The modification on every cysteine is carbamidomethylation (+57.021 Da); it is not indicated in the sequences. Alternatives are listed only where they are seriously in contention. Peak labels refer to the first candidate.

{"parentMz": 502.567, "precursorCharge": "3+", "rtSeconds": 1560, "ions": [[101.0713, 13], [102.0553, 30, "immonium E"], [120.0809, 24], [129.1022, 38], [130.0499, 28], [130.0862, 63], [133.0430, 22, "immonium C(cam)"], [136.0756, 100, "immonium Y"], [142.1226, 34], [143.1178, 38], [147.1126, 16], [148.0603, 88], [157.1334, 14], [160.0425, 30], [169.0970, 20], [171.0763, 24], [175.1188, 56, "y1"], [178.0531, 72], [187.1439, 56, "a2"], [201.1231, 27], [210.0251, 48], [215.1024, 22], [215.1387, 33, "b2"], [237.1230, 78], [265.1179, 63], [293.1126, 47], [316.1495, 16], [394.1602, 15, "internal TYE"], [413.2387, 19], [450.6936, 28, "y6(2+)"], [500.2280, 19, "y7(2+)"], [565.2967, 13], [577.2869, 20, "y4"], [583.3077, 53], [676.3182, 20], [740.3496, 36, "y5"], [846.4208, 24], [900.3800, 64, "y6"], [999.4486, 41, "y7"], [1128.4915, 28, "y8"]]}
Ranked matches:
  ITYEVCYCNKR (99%)
PTMs: only the fixed ones
Calculated monoisotopic mass: 1504.6803 Da
Intensity explained: 37%
Backbone bonds with an ion: 7 of 10
Precursor neutral mass: 1504.679 Da
Order not shown by the fragments: I1-T2, C8-K10

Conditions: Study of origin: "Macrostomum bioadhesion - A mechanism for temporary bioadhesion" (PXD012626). The sample was taken from Macrostomum lignano. Recorded for this sample: strain: DV1; material: adhesive footprints. Proteolysis was carried out with trypsin. MS/MS on Q Exactive, fragmentation by HCD.